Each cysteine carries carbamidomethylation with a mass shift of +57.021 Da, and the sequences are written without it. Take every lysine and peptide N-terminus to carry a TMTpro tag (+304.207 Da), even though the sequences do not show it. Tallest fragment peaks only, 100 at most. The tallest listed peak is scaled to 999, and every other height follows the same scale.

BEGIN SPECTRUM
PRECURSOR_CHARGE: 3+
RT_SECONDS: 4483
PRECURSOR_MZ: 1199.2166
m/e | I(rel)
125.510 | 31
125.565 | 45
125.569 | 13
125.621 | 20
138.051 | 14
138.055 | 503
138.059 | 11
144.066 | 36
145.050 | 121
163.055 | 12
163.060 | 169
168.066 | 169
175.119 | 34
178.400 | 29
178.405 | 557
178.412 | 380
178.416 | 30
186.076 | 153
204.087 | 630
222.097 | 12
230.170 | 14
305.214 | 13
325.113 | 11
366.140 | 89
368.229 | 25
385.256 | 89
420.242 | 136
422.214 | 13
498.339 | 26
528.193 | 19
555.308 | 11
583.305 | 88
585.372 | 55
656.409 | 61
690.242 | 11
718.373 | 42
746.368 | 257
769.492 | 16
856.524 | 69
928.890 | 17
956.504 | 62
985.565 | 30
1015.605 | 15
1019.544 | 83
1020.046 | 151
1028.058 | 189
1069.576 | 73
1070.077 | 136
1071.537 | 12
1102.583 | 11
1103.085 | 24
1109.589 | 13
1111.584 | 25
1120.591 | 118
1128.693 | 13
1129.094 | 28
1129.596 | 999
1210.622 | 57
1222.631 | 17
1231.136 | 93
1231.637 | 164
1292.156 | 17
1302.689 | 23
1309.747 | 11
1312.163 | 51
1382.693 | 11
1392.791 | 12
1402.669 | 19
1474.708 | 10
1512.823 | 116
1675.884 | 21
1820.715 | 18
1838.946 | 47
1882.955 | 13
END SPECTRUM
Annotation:
ion	m/z
HexNAc fragment	138.055
HexNAc fragment	144.066
HexNAc-2H2O	168.066
y(1)	175.119
HexNAc-H2O	186.076
HexNAc	204.087
intact tag	305.214
HexHexNAc	366.140
y(3)-NH3	368.229
y(3)	385.256
b(1)	420.242
y(4)	498.339
Hex2HexNAc	528.193
a(2)	555.308
b(2)	583.305
y(5)	585.372
y(6)	656.409
a(3)	718.373
b(3)	746.368
y(7)	769.492
y(8)	856.524
b(5)	956.504
y(9)	985.565
Y0(2+)	1028.058
Y1(2+)	1129.596
Y2(2+)	1231.136
Y2(2+) 13C	1231.637
y(12)	1309.747
Y3(2+)	1312.163
Best candidate: DYYPIN(HexNAc2Hex7)ESLASLPLR, 90%
Elemental formula: C146[13C]7H244N22[15N]2O73 | Monoisotopic mass: 3594.6294 Da | Intensity explained: 61% | Bond coverage: 12 of 14 | Stretches of unproven order: P4-I5, P13-L14

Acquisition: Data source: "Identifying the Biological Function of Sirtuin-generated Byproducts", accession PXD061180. Taxonomy: Homo sapiens. Experimental condition: strain: HCT116; material: cell lysate; extract: soluble fraction after 48-58 °C heat gradient; multiplexed treatments: water control, O-acetyl-ADP-ribose, ADP-ribose, nicotinamide, NAD, AMP (1 mM each). Protease used: trypsin. Recorded with HCD fragmentation (instrument: Orbitrap Fusion Lumos).